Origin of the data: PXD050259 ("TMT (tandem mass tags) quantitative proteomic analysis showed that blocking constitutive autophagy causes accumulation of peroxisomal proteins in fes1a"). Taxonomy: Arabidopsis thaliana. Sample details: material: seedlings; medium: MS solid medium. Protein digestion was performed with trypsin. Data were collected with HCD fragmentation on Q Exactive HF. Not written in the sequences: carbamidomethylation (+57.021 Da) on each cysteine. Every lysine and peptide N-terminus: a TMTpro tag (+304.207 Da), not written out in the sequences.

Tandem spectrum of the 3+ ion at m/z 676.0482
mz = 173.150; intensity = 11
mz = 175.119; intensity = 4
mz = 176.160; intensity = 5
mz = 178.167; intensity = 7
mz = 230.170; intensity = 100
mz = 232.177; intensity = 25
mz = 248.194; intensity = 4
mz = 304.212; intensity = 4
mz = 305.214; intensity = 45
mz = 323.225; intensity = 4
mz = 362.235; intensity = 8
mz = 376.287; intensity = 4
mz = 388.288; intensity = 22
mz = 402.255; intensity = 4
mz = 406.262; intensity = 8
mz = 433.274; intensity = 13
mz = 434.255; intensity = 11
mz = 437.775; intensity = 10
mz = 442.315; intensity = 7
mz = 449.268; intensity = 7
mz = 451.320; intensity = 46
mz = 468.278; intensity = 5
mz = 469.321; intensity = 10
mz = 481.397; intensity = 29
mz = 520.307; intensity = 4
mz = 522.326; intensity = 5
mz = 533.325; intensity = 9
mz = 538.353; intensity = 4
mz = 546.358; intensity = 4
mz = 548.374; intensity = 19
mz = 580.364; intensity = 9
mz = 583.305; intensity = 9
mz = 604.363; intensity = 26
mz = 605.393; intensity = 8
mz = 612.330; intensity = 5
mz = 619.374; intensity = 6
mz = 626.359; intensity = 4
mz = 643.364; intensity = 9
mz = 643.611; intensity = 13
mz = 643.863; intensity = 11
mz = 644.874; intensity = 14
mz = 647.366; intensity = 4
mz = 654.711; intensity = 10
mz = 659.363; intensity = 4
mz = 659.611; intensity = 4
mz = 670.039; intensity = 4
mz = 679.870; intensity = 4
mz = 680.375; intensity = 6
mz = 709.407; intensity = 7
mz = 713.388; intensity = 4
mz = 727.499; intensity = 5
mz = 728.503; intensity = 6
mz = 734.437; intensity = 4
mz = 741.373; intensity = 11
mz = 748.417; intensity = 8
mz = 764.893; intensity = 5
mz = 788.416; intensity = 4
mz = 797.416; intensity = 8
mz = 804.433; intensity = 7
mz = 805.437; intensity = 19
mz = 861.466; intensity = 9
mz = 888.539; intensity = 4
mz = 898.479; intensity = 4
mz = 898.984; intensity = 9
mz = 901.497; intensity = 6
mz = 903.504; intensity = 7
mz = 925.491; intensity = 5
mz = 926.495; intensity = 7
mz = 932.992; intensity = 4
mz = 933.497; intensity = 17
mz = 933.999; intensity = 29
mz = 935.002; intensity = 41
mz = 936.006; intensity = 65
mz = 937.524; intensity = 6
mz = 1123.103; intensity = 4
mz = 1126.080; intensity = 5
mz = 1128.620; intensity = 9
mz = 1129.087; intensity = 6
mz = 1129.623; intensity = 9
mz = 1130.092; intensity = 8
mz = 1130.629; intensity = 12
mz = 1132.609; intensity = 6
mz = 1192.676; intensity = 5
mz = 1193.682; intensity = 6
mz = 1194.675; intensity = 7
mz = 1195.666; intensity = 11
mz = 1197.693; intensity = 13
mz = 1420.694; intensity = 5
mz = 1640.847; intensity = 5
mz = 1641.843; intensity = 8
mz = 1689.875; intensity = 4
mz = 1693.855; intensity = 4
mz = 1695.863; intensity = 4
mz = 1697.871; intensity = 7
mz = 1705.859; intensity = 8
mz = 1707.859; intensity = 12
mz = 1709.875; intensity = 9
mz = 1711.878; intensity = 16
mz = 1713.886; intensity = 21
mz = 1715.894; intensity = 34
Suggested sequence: GSYEGSKEEK
Est. probability: 90%
Close rivals: nothing close
Chemical formula: C70[13C]21H147N15[15N]6O29
Calculated monoisotopic mass: 2025.1200 Da
Precursor error: +1.4 ppm
Share of listed intensity explained: 13%
Precursor neutral mass: 2025.123 Da
Order taken from the database: G5-K7
Marked peaks: {"cleaved tag": 305.214, "b1": 362.235, "b2": 449.268, "y1": 451.320, "y2": 580.364, "b3": 612.330, "b7^2+": 659.363, "precursor-H2O^3+": 670.039, "y3": 709.407, "b4": 741.373, "b9^2+": 788.416}